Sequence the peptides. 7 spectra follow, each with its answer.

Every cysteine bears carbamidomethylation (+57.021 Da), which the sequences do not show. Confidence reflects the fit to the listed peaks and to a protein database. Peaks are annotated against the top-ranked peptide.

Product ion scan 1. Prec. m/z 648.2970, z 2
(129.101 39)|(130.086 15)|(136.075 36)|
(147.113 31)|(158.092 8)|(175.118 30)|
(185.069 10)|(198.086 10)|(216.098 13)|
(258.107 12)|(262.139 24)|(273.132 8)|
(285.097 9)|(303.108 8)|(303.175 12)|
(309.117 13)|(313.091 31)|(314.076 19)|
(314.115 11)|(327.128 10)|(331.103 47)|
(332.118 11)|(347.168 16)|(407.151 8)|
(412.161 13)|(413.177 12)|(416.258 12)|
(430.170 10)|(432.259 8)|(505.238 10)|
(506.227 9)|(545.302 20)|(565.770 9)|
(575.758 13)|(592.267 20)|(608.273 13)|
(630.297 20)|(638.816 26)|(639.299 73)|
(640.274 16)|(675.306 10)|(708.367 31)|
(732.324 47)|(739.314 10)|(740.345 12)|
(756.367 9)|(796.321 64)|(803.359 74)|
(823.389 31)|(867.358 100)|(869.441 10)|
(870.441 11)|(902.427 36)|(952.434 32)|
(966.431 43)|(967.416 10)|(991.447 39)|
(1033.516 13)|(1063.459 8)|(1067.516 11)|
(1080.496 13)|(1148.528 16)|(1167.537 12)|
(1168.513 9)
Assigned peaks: 175.118 = y(1)+ +R | 303.175 = y(2)+ +Q | 416.258 = y(3)+ +I | 545.302 = y(4)+ +E | 708.367 = y(5)+ +Y | 823.389 = y(6)+ +D | 952.434 = y(7)+ +E | 1080.496 = y(8)+ +Q | 1167.537 = y(9)+ +S | 216.098 = b(2)+ +QS | 158.092 = y(1)-NH3+ | 1063.459 = y(8)-NH3+ | 575.758 = y(9)-NH3++ | 198.086 = b(2)-H2O+ | 327.128 = b(3)-NH3+ | 639.299 = prec-H2O++ | 136.075 = immonium Y
Suggested sequence: QSQEDYEIQR
ID confidence: near certain
PTMs: none
Precursor mass error: +0.4 ppm
Matched intensity: 27%
Measured neutral mass: 1294.579 Da

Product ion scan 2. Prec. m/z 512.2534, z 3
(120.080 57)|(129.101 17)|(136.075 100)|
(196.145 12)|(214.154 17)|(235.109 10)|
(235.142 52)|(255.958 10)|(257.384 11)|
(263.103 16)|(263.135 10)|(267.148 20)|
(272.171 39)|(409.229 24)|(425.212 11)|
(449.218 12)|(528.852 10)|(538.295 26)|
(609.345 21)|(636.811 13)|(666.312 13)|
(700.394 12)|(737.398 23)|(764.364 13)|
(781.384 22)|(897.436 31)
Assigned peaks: 272.171 = y(2)+ +PR | 409.229 = y(3)+ +H | 609.345 = y(5)+ +SI | 737.398 = y(6)+ +Q | 897.436 = y(7)+ +C | 449.218 = y(7)++ | 636.811 = y(10)++ +DFL | 263.135 = b(2)+ +YV | 235.142 = a(2)+ | 235.109 = DF-CO internal | 263.103 = DF internal | 120.080 = immonium F | 136.075 = immonium Y
Suggested sequence: YVDFLCQSIHPR
ID confidence: near certain
PTMs: only the fixed ones
Precursor mass error: -1.0 ppm
Matched intensity: 68%
Measured neutral mass: 1533.738 Da

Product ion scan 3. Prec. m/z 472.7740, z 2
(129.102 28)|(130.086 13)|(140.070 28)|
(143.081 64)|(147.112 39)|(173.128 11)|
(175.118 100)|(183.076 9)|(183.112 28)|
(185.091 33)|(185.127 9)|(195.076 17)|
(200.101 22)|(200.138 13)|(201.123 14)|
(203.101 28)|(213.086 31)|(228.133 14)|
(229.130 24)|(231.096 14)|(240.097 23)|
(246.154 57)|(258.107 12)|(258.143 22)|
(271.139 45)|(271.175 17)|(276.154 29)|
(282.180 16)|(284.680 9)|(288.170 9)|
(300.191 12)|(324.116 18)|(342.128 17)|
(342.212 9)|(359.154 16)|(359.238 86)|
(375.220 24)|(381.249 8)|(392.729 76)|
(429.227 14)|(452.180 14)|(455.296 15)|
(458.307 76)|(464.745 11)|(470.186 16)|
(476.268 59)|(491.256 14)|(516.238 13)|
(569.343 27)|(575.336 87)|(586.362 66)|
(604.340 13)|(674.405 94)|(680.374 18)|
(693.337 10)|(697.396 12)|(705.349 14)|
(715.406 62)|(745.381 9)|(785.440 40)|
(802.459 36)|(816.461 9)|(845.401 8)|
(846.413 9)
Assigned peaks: 147.112 = y(1)+ +K | 276.154 = y(2)+ +E | 375.220 = y(3)+ +V | 200.138 = b(2)+ +KA | 271.175 = b(3)+ +A | 342.212 = b(4)+ +A | 455.296 = b(5)+ +L | 129.102 = y(1)-H2O+ | 130.086 = y(1)-NH3+ | 258.143 = y(2)-H2O+ | 183.112 = b(2)-NH3+
Suggested sequence: KAAALDVEK
ID confidence: very likely
PTMs: none
Precursor mass error: -0.4 ppm
Matched intensity: 13%
Measured neutral mass: 943.533 Da

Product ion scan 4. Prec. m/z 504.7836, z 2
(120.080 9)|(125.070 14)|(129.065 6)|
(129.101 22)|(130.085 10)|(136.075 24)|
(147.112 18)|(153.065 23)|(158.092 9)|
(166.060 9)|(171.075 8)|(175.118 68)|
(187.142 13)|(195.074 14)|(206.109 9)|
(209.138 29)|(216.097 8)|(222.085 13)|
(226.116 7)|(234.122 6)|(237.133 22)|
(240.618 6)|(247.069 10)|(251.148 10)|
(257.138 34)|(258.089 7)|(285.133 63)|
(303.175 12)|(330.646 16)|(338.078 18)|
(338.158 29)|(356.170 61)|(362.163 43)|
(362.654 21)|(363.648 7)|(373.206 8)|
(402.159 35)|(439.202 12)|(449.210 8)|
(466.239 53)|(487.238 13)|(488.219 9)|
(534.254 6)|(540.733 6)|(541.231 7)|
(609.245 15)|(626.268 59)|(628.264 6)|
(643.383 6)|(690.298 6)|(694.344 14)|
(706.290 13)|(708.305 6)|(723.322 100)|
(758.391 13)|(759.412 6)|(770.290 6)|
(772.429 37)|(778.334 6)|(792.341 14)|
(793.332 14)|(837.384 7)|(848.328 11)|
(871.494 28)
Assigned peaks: 175.118 = y(1)+ +R | 643.383 = y(5)+ | 772.429 = y(6)+ +E | 871.494 = y(7)+ +V | 237.133 = b(2)+ +HV | 158.092 = y(1)-NH3+ | 209.138 = a(2)+
Suggested sequence: HVENQIIR
ID confidence: near certain
PTMs: none
Precursor mass error: +1.4 ppm
Matched intensity: 17%
Measured neutral mass: 1007.553 Da

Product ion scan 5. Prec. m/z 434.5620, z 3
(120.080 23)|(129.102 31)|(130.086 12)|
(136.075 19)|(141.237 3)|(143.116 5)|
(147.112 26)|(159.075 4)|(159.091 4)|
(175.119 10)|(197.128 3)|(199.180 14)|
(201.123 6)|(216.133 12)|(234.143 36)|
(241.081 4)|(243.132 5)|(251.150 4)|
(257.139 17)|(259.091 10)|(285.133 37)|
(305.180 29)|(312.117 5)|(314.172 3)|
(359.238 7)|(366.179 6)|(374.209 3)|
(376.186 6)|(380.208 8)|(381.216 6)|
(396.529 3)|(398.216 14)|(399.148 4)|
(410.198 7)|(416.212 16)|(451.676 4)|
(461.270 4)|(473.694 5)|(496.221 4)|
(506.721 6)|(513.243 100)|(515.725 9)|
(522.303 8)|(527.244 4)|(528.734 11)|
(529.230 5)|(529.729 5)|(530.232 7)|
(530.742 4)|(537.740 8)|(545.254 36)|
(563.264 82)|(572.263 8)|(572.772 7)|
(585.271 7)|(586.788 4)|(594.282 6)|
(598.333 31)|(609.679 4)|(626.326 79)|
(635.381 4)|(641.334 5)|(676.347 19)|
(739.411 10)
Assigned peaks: 147.112 = y(1)+ +K | 234.143 = y(2)+ +S | 305.180 = y(3)+ +A | 563.264 = y(5)+ +EE | 676.347 = y(6)+ +I | 285.133 = b(2)+ +HF | 398.216 = b(3)+ +I | 513.243 = b(4)+ +D | 626.326 = b(5)+ +L | 739.411 = b(6)+ +I | 129.102 = y(1)-H2O+ | 130.086 = y(1)-NH3+ | 216.133 = y(2)-H2O+ | 416.212 = y(4)-H2O+ | 545.254 = y(5)-H2O+ | 380.208 = b(3)-H2O+ | 257.139 = a(2)+ | 598.333 = a(5)+ | 159.075 = AS internal | 241.081 = EE-H2O internal | 243.132 = IE internal | 259.091 = EE internal | 376.186 = FID internal | 120.080 = immonium F
Suggested sequence: HFIDLIEEASK
ID confidence: near certain
PTMs: none
Precursor mass error: -1.6 ppm
Matched intensity: 73%
Measured neutral mass: 1300.664 Da

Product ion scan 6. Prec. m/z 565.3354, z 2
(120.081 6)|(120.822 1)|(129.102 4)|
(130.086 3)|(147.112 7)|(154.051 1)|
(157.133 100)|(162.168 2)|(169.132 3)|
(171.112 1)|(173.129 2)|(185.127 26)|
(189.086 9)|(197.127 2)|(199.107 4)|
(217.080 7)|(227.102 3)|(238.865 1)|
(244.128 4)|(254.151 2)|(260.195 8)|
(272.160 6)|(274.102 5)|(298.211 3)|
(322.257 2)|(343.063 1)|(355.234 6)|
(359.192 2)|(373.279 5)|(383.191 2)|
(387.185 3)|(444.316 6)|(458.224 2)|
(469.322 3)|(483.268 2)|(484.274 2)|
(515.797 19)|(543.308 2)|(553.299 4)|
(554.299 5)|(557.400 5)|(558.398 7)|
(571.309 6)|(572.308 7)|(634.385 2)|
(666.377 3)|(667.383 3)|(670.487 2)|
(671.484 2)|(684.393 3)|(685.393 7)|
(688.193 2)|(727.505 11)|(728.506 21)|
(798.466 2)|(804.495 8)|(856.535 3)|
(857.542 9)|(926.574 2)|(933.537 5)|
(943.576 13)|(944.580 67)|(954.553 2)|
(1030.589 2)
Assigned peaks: 147.112 = y(1)+ +K | 260.195 = y(2)+ +I | 634.385 = y(5)+ +LNF | 804.495 = y(7)+ +GL | 933.537 = y(8)+ +E | 1030.589 = y(9)+ +P | 515.797 = y(9)++ | 197.127 = b(2)+ +VP | 383.191 = b(4)+ +EG | 129.102 = y(1)-H2O+ | 130.086 = y(1)-NH3+ | 169.132 = a(2)+ | 120.081 = immonium F
Suggested sequence: VPEGLLNFIK
ID confidence: very likely
PTMs: none
Precursor mass error: +1.7 ppm
Matched intensity: 15%
Measured neutral mass: 1128.656 Da

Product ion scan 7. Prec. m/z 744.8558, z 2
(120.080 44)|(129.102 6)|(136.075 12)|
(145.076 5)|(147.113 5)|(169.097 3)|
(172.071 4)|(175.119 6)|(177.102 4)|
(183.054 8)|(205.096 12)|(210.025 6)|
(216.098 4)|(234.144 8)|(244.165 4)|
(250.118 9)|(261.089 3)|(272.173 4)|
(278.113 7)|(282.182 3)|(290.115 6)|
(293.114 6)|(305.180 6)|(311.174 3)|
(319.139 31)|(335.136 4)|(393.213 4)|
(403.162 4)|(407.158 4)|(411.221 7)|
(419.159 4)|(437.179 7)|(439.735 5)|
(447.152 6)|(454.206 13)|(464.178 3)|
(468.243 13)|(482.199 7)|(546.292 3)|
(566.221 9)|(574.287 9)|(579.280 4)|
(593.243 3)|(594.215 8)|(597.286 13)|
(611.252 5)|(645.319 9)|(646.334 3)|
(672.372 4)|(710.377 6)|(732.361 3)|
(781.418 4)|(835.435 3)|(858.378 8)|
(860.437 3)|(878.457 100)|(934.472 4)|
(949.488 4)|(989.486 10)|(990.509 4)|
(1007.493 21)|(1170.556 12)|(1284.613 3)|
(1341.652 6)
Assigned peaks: 147.113 = y(1)+ +K | 234.144 = y(2)+ +S | 305.180 = y(3)+ +A | 468.243 = y(4)+ +Y | 597.286 = y(5)+ +E | 710.377 = y(6)+ +I | 781.418 = y(7)+ +A | 878.457 = y(8)+ +P | 439.735 = y(8)++ | 1007.493 = y(9)+ +E | 1170.556 = y(10)+ +Y | 1284.613 = y(11)+ +N | 1341.652 = y(12)+ +G | 205.096 = b(2)+ +FG | 319.139 = b(3)+ +N | 482.199 = b(4)+ +Y | 611.252 = b(5)+ +E | 129.102 = y(1)-H2O+ | 579.280 = y(5)-H2O+ | 860.437 = y(8)-H2O+ | 989.486 = y(9)-H2O+ | 593.243 = b(5)-H2O+ | 594.215 = b(5)-NH3+ | 177.102 = a(2)+ | 454.206 = a(4)+ | 169.097 = PA internal | 172.071 = GN internal | 250.118 = NY-CO internal | 278.113 = NY internal | 282.182 = PAI internal | 293.114 = YE internal | 335.136 = GNY internal | 407.158 = NYE internal | 411.221 = EPAI internal | 464.178 = GNYE internal | 574.287 = PAIEY internal | 645.319 = PAIEYA internal | 120.080 = immonium F | 136.075 = immonium Y
Suggested sequence: FGNYEPAIEYASK
ID confidence: near certain
PTMs: none
Precursor mass error: +2.5 ppm
Matched intensity: 78%
Measured neutral mass: 1487.697 Da

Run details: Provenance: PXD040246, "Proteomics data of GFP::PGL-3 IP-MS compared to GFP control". The sample originates from Caenorhabditis elegans. Recorded for this sample: material: embryos; treatment: heat stress (26 °C); extract: GFP-Trap immunoprecipitation. Protein digestion was performed with trypsin. Data were collected with HCD fragmentation on Orbitrap Exploris 480.